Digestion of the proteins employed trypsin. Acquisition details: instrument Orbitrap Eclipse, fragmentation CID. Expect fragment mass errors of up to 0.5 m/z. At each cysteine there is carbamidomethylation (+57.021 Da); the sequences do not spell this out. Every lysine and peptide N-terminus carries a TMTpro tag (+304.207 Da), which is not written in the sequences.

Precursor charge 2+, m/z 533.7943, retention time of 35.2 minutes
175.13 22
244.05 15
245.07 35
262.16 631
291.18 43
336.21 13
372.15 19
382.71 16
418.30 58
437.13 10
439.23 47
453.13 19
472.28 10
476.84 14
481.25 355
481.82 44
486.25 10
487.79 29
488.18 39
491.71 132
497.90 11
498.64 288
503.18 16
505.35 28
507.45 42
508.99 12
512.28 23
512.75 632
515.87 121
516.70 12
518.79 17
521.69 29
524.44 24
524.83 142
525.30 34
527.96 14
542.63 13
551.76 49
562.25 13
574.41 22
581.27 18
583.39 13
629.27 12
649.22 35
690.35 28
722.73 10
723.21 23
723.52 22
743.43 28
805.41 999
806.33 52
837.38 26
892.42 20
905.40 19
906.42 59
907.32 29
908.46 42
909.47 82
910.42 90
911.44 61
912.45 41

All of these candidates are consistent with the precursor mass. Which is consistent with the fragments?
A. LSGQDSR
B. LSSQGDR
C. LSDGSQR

The answer is LSGQDSR, option A.

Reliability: 99%
Explained peaks: 175.13 (y1), 245.07 (y2-NH3), 262.16 (y2), 418.30 (b1), 488.18 (y4-NH3), 524.83 (precursor-H2O(2+)), 649.22 (y6), 690.35 (b4), 805.41 (b5), 806.33 (b5 iso1)